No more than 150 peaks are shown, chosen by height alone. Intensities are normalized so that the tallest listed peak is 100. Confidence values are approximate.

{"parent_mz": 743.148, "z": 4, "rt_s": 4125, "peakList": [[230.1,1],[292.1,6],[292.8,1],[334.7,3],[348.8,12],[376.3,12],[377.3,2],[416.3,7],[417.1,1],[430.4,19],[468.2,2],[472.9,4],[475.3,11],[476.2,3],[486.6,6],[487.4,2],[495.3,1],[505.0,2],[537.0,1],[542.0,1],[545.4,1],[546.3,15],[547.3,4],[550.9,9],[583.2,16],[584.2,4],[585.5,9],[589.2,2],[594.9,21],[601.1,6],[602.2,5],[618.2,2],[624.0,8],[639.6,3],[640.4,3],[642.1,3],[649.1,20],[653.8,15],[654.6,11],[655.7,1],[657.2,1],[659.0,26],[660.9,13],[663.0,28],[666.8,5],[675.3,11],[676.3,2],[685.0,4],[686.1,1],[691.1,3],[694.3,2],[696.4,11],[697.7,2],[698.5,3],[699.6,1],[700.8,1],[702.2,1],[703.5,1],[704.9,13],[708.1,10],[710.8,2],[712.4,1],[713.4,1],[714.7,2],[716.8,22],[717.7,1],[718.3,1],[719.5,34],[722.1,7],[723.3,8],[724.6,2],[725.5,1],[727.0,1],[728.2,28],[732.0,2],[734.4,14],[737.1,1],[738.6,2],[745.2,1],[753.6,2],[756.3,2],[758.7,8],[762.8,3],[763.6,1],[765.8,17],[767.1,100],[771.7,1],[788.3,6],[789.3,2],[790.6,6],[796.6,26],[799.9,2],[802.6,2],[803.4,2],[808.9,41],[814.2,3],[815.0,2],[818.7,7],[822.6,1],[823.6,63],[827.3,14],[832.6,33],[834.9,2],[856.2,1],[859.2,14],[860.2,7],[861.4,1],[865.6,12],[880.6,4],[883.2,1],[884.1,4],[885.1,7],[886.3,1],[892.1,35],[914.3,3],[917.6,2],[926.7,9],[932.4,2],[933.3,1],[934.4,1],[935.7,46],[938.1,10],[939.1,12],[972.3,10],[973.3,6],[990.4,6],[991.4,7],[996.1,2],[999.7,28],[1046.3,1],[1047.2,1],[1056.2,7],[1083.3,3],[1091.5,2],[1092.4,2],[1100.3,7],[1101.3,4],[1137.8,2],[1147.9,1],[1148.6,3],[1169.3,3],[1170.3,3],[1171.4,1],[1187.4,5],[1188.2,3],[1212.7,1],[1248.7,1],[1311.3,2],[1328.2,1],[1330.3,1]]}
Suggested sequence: (+229.16)-THDLYIQSHISENREEIEAVK(+229.16)
Estimated confidence: 99%
Chemical formula: C124[13C]8H211N33[15N]2O42 | Calculated mass: 2968.5660 Da | Cleavages seen: 15 of 20 | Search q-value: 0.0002 | Precursor neutral mass: 2968.563 Da
Peak assignments: [(376.3, "y1"), (475.3, "y2"), (546.3, "y3"), (675.3, "y4"), (788.3, "y5"), (659.0, "y9++"), (723.3, "y10++"), (767.1, "y11++"), (823.6, "y12++"), (892.1, "y13++"), (935.7, "y14++"), (999.7, "y15++"), (796.6, "y18+++"), (583.2, "b3"), (696.4, "b4"), (348.8, "b4++"), (859.2, "b5"), (430.4, "b5++"), (972.3, "b6"), (550.9, "b7++"), (1187.4, "b8"), (663.0, "b9++"), (719.5, "b10++"), (762.8, "b11++"), (827.3, "b12++"), (1091.5, "b16++"), (728.2, "b16+++"), (765.8, "b17+++"), (808.9, "b18+++"), (832.6, "b19+++"), (865.6, "b20+++"), (758.7, "y17+++ or y11-NH3++"), (377.3, "y1 M+1"), (476.2, "y2 M+1"), (547.3, "y3 M+1"), (584.2, "b3 M+1"), (676.3, "y4 M+1"), (789.3, "y5 M+1"), (860.2, "b5 M+1"), (973.3, "b6 M+1"), (1188.2, "b8 M+1")]

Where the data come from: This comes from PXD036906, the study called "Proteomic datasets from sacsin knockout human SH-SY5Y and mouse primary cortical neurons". The sample material stems from Mus musculus. Enzyme used for proteolysis: trypsin. Precursor fragmentation: CID. Low-resolution MS/MS; allow 0.5 m/z on fragment masses.